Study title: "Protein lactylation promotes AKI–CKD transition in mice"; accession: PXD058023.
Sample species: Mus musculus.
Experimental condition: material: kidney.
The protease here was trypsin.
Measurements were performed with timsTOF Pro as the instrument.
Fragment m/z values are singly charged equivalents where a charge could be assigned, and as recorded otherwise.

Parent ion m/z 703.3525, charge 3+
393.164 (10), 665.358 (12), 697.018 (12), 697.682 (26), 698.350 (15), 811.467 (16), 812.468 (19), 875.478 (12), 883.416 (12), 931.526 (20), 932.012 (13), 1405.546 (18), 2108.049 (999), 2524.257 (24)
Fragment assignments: y6 811.467 | p-NH3(3+) 697.682 | p 2108.049
Call: KEEEHMIDWVEK[Lactyl]HVVK [25%]; KEEEHMIDWVEKHVVK[Lactyl] [10%]